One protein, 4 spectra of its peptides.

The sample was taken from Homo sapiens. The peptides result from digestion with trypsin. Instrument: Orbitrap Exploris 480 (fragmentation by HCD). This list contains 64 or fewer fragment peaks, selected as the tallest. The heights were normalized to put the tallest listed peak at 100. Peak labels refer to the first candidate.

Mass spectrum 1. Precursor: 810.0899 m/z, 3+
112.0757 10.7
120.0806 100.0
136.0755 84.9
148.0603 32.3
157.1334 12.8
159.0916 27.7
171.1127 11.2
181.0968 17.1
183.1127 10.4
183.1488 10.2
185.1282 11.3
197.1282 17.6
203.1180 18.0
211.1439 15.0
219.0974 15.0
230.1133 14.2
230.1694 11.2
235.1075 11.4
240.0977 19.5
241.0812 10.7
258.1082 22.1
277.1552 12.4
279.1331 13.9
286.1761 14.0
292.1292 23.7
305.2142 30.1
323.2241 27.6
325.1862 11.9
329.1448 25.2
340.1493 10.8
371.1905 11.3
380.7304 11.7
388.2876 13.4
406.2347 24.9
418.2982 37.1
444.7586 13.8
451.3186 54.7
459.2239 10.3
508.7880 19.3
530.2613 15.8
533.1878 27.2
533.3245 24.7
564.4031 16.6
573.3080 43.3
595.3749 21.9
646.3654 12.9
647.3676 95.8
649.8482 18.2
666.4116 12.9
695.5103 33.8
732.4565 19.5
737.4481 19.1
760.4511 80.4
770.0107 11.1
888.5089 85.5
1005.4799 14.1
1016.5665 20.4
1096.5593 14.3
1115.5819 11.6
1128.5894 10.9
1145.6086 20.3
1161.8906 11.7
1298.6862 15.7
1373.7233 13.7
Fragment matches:
  148.0603 y1 +E
  219.0974 y2 +A
  418.2982 b1 +(tmtpro)-L
  533.3245 b2 +D
  647.3676 b3 +N
  760.4511 b4 +L
  888.5089 b5 +Q
  1016.5665 b6 +Q
  1145.6086 b7 +E
  1373.7233 b9 +ID
  329.1448 y3-18
  1128.5894 b7-17
  732.4565 a4
  157.1334 int. AL-28
  185.1282 int. AL
  230.1133 int. QE-28
  240.0977 int. QE-18
  258.1082 int. QE
  277.1552 int. LY
  286.1761 int. LTA
  292.1292 int. YQ
  371.1905 int. QEI
  120.0806 immonium F
  136.0755 immonium Y
  305.2142 cleaved tag
Hits:
* (tmtpro)-LDNLQQEIDFLTALYQAE: 99%

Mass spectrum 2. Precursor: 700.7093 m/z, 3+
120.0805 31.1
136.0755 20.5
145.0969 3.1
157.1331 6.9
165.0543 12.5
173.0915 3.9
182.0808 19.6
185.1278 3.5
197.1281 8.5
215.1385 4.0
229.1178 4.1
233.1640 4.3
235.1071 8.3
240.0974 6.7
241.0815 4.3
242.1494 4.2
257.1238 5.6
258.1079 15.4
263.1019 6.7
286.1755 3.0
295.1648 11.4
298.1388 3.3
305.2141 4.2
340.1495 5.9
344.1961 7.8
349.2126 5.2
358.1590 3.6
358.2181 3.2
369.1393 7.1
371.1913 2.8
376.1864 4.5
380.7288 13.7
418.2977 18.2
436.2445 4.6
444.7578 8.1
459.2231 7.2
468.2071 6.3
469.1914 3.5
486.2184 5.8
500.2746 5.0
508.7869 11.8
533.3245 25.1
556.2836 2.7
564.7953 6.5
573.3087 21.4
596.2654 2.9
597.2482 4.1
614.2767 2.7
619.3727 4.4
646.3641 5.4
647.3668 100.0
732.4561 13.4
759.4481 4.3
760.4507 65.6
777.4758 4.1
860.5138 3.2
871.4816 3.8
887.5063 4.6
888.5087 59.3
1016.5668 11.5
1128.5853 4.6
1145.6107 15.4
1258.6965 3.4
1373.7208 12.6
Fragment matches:
  182.0808 y1 +Y
  295.1648 y2 +L
  418.2977 b1 +(tmtpro)-L
  533.3245 b2 +D
  647.3668 b3 +N
  760.4507 b4 +L
  888.5087 b5 +Q
  1016.5668 b6 +Q
  1145.6107 b7 +E
  1258.6965 b8 +I
  1373.7208 b9 +D
  871.4816 b5-17
  1128.5853 b7-17
  619.3727 a3
  732.4561 a4
  860.5138 a5
  145.0969 int. TA-28
  157.1331 int. AL-28
  173.0915 int. TA
  185.1278 int. AL
  197.1281 int. LT-18
  215.1385 int. LT
  229.1178 int. ID
  235.1071 int. DF-28
  240.0974 int. QE-18
  242.1494 int. LQ
  257.1238 int. QQ
  258.1079 int. QE
  263.1019 int. DF
  286.1755 int. LTA
  340.1495 int. EID-18
  358.1590 int. EID
  371.1913 int. QEI
  376.1864 int. IDF
  486.2184 int. QEID
  120.0805 immonium F
  136.0755 immonium Y
  305.2141 cleaved tag
Hits:
* (tmtpro)-LDNLQQEIDFLTALY: 99%

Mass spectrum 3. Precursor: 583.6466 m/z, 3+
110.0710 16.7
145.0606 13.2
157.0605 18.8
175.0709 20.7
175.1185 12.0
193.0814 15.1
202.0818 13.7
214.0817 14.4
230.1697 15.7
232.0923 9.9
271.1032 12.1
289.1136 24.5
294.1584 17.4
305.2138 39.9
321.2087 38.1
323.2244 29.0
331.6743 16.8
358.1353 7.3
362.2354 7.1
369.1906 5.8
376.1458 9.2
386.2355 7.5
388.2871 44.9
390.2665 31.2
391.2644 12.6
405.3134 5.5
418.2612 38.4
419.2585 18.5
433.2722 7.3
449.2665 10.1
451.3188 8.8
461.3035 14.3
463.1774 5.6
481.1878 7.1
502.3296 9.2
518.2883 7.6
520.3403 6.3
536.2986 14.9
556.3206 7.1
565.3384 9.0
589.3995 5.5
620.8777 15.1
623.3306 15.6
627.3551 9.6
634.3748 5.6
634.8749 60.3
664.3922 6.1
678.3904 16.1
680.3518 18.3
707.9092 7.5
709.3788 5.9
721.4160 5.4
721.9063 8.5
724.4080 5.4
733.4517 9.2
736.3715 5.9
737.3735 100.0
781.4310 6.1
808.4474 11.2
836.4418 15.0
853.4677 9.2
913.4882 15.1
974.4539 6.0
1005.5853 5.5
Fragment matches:
  193.0814 y2 +SS
  481.1878 y6
  913.4882 y7 +K(tmtpro)
  362.2354 b1 +(tmtpro)-G
  449.2665 b2 +S
  536.2986 b3 +S
  623.3306 b4 +S
  680.3518 b5 +G
  737.3735 b6 +G
  836.4418 b7 +V
  634.8749 b8^2 +K(tmtpro)
  678.3904 b9^2 +S
  721.9063 b10^2 +S
  175.0709 y2-18
  232.0923 y3-18
  289.1136 y4-18
  376.1458 y5-18
  463.1774 y6-18
  518.2883 b3-18
  709.3788 a6
  808.4474 a7
  202.0818 int. SGG
  589.3995 int. GVK(tmtpro)
  664.3922 int. K(tmtpro)SSG
  305.2138 cleaved tag
Hits:
* (tmtpro)-GSSSGGVK(tmtpro)SSGGSS: 99%

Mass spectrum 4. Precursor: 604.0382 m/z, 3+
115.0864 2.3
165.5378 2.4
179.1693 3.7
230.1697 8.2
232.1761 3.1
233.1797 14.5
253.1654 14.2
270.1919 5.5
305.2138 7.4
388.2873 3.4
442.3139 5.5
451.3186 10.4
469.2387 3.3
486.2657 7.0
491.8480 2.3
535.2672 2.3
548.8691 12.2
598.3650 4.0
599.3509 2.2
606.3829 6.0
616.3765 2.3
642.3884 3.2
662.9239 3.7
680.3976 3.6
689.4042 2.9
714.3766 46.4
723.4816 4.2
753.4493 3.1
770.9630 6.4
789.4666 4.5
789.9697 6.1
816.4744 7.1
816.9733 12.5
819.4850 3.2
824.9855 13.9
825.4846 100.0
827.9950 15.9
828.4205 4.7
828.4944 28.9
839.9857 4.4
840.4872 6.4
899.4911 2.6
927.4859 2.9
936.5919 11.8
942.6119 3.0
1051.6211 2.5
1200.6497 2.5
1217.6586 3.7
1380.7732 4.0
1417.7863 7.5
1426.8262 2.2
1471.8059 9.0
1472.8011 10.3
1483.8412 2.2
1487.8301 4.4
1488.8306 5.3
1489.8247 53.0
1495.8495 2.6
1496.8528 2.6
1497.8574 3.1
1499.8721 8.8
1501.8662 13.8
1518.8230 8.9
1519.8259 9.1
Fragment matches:
  451.3186 y1 +K(tmtpro)
  442.3139 y2^2 +K(tmtpro)
  491.8480 y3^2 +V
  548.8691 y4^2 +N
  606.3829 y5^2 +D
  662.9239 y6^2 +I
  770.9630 y8^2 +SE
  270.1919 b2 +LR
  486.2657 b4 +SE
  599.3509 b5 +I
  714.3766 b6 +D
  828.4205 b7 +N
  927.4859 b8 +V
  680.3976 b9^2 +K(tmtpro)
  253.1654 b2-17
  469.2387 b4-17
  899.4911 a8
  598.3650 precursor-17^3
  305.2138 cleaved tag
Hits:
* LRSEIDNVK(tmtpro)K(tmtpro): 99%

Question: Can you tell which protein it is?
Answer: Keratin, type II cytoskeletal 1 (KRT1, P04264).

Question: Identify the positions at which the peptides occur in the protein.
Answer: LDNLQQEIDFLTALY (305-319), LDNLQQEIDFLTALYQAE (305-322), LRSEIDNVKK (408-417), GSSSGGVKSSGGSS (617-630).

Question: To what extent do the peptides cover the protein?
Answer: They cover 42 of 644 residues (7%).